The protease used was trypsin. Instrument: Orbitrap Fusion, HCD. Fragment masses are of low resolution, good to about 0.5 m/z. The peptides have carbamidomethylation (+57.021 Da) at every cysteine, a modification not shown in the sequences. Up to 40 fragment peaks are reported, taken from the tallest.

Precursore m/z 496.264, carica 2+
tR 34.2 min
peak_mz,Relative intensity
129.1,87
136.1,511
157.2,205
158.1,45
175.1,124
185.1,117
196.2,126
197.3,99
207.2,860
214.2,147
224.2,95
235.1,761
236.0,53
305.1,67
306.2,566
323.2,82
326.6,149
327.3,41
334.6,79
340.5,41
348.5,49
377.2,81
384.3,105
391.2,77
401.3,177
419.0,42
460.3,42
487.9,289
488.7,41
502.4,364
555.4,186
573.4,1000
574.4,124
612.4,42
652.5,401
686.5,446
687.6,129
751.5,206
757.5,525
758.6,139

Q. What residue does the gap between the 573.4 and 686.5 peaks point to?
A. The observed gap, 113.1, agrees with the residue mass of leucine or isoleucine (L/I), 113.1.

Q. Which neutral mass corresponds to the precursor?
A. 990.513 Da, the result of (m/z minus 1.00728) times 2.

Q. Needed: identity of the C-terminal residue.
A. Residue: arginine (R).

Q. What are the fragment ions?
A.
136.1 → imm Y
157.2 → y(1)-H2O
175.1 → y(1)
207.2 → a(2)
235.1 → b(2)
306.2 → b(3)
384.3 → y(3)-NH3
391.2 → a(4)
401.3 → y(3)
502.4 → y(4)
555.4 → y(5)-H2O
573.4 → y(5)
574.4 → y(5)+i
686.5 → y(6)
687.6 → y(6)+i
757.5 → y(7)
758.6 → y(7)+i

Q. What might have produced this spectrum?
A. AYAIATPER
Confidence: very high

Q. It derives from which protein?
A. Tripartite tricarboxylate transporter substrate binding protein BugD (TK0001_4763, A0A2N9AVN6), residues 220 to 228; number of other genes with the same peptide: 2.

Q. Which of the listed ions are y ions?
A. y1, y3, y4, y5, y6 and y7.

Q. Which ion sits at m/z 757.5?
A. Identity of m/z 757.5: y(7) - the last 7 residues (AIATPER), charge 1+.